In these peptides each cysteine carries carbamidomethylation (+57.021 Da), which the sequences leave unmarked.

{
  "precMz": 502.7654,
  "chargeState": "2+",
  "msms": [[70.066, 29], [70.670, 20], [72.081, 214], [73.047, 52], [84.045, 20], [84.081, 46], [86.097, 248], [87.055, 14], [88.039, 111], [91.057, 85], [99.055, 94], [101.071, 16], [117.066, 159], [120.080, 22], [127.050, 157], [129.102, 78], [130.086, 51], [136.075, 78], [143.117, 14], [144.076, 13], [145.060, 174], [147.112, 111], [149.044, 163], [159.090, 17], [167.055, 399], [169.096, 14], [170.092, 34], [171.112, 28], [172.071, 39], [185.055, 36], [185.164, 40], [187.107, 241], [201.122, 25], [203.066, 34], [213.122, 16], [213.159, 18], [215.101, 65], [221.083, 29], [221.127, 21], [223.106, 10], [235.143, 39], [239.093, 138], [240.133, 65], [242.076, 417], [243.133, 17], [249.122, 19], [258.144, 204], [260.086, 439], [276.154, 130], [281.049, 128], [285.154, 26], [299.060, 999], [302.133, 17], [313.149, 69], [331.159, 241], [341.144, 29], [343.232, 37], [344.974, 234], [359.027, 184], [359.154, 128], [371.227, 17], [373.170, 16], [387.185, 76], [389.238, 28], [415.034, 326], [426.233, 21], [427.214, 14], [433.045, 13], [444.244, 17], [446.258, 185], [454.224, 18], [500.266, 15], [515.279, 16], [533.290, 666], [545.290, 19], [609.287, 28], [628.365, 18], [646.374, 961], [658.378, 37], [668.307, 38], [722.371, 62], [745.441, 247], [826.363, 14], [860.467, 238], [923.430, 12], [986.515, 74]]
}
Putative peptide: GSDVISGLEK
Assignment confidence: secure
Molecular formula: C42H73N11O17 | Theoretical neutral mass: 1003.5186 Da | Error: -2.3 ppm | Bond coverage: 8 of 9 | From protein: Predicted Zn-dependent peptidase (SAMN05444388_101391, A0A1M5GG65)
Fragment assignments:
72.081  immonium V
84.045  immonium E-H2O
84.081  immonium K-NH3
86.097  immonium L/I
88.039  immonium D
117.066  a2
127.050  b2-H2O
129.102  y1-H2O
130.086  y1-NH3
143.117  internal-GL-CO
145.060  b2
147.112  y1
171.112  internal-GL
185.055  internal-SD-H2O
185.164  internal-VI-CO
187.107  internal-DV-CO
201.122  internal-IS
203.066  internal-SD
213.159  internal-VI
215.101  internal-DV
242.076  b3-H2O
243.133  internal-LE
258.144  y2-H2O
260.086  b3
276.154  y2
302.133  internal-SDV
331.159  a4
341.144  b4-H2O
359.154  b4
371.227  y3-H2O
387.185  internal-SGLE
389.238  y3
446.258  y4
454.224  b5-H2O
515.279  y5-H2O
533.290  y5
628.365  y6-H2O
646.374  y6
745.441  y7
860.467  y8

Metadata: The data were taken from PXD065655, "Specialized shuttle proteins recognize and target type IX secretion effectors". The sample is from Flavobacterium johnsoniae. enzyme=trypsin. Instrument of acquisition: Q Exactive Plus. Note that fragments of known charge are reported as if singly charged.